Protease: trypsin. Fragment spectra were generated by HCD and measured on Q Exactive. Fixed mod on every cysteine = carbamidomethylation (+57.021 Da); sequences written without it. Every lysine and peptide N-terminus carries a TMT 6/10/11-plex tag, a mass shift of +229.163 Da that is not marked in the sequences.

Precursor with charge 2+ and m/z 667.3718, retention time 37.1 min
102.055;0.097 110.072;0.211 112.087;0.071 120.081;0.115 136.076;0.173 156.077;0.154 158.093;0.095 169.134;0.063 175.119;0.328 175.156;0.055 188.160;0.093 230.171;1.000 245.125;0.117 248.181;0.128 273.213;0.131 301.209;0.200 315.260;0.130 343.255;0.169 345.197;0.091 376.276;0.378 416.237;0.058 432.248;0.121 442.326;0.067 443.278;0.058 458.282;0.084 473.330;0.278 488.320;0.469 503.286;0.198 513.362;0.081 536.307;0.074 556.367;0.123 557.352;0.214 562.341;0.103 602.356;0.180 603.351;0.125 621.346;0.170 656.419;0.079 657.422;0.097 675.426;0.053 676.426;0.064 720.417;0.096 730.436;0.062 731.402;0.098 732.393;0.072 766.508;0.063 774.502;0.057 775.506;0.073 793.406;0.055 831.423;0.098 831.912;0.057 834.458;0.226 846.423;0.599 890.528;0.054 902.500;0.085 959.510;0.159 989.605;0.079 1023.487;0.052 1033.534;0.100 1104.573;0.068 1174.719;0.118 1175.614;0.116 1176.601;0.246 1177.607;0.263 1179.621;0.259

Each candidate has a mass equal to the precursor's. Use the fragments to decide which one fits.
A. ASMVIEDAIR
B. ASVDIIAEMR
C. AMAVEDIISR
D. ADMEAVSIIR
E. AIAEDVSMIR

Candidate C, AMAVEDIISR.

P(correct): 99%
Assignments: 175.119 (y1+), 488.320 (y4+), 603.351 (y5+), 732.393 (y6+), 416.237 (y7++), 902.500 (y8+), 1033.534 (y9+), 301.209 (b1+), 432.248 (b2+), 503.286 (b3+), 602.356 (b4+), 731.402 (b5+), 846.423 (b6+), 959.510 (b7+), 158.093 (y1-NH3+), 245.125 (y2-NH3+), 273.213 (a1+), 102.055 (immonium E), 112.087 (immonium R-NH3), 230.171 (tag ion)
Probably mixed in: IVDVIGEK (2+), giving 376.276 (y1+), 442.326 (b2+), 557.352 (b3+), 562.341 (y3+), 656.419 (b4+), 675.426 (y4+)